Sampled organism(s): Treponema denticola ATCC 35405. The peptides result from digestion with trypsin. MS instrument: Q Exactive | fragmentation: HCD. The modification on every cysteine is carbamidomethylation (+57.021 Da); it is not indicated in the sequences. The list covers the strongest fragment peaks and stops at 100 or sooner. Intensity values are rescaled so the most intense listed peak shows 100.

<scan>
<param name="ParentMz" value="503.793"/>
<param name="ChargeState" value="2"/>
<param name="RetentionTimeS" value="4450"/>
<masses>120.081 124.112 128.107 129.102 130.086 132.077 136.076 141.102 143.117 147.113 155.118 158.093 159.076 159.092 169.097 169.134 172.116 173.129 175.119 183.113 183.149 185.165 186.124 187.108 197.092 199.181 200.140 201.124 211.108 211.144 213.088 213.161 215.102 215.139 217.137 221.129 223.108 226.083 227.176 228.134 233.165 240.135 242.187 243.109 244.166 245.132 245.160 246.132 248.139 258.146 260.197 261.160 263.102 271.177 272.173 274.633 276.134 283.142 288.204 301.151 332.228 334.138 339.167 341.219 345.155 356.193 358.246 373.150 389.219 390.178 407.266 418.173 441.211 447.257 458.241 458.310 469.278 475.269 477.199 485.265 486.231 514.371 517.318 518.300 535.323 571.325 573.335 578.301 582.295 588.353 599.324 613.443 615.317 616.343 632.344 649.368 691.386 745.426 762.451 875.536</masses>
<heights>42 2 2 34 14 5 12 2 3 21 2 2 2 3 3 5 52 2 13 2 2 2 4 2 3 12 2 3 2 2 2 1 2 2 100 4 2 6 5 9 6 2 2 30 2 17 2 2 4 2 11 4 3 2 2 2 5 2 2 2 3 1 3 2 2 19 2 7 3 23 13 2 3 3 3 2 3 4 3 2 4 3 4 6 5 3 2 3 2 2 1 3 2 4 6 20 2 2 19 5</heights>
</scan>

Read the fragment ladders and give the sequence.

Precursor m/z 503.793, charge 2+, neutral mass 1005.571 Da.

Take water plus a proton (19.018) as the start and read the y series from the C-terminus:
y1 147.113: +128.095 = K
y2 260.197: +113.084 = L/I
y3 407.266: +147.069 = F
y4 535.323: +128.057 = Q
y5 649.368: +114.045 = N
y6 762.451: +113.083 = L/I
y7 875.536: +113.085 = L/I
MH+ minus the last y ion: 131.04 = M

The matched peptide is MLINQFLK, calculated mass 1005.568 Da. Caveat: nothing in these steps tells L from I.

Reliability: 99%
Fragment ions: 120.081 -> imm. F | 129.102 -> y_1-H2O | 130.086 -> y_1-NH3 | 147.113 -> y_1 | 199.181 -> LI-CO internal | 200.140 -> IN-CO internal | 217.137 -> a_2 | 227.176 -> LI internal | 228.134 -> IN internal | 233.165 -> FL-CO internal | 242.187 -> y_2-H2O | 243.109 -> NQ internal | 245.132 -> b_2 | 248.139 -> QF-CO internal | 260.197 -> y_2 | 261.160 -> FL internal | 276.134 -> QF internal | 341.219 -> LIN internal | 356.193 -> INQ internal | 389.219 -> QFL internal | 390.178 -> NQF internal | 407.266 -> y_3 | 469.278 -> LINQ internal | 517.318 -> y_4-H2O | 518.300 -> y_4-NH3 | 535.323 -> y_4 | 632.344 -> y_5-NH3 | 649.368 -> y_5 | 745.426 -> y_6-NH3 | 762.451 -> y_6 | 875.536 -> y_7